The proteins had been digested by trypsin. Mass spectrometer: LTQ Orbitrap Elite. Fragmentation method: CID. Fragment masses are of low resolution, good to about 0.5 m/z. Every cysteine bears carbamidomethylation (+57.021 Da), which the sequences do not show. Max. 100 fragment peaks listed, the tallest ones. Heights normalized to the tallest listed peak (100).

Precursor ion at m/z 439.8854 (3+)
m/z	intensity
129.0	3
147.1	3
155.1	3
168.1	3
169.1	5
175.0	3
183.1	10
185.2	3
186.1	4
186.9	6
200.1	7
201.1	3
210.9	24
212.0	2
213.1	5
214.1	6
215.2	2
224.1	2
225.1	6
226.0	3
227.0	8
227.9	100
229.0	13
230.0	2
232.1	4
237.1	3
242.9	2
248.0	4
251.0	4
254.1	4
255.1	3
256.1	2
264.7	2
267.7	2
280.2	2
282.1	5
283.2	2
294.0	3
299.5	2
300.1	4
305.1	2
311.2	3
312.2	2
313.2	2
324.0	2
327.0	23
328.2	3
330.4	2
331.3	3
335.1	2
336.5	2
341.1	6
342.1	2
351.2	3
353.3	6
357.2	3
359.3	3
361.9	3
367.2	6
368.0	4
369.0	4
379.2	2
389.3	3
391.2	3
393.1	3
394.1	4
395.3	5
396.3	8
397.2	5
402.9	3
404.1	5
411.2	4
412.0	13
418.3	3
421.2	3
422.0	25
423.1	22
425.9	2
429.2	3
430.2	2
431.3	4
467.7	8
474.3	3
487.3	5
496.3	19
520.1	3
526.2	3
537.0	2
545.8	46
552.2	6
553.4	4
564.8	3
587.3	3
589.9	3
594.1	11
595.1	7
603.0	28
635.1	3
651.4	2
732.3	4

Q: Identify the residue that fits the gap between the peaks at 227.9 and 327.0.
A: Subtraction gives 99.1, which matches the residue mass of valine (V) (99.1).

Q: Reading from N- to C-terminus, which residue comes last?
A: Residue: lysine (K).

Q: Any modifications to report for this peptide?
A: No, there is none to report.

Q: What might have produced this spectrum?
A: INVGNMHYANGK, 0.99

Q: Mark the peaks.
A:
147.1: y1
552.2: y5
496.3: y9++
545.8: y10++
603.0: y11++
227.9: b2
327.0: b3
210.9: b2-NH3
594.1: y11-NH3++ or y11-H2O++

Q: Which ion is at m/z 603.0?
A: m/z: 603.0 | Ion: y11++ | Description: the last 11 residues (NVGNMHYANGK), charge 2+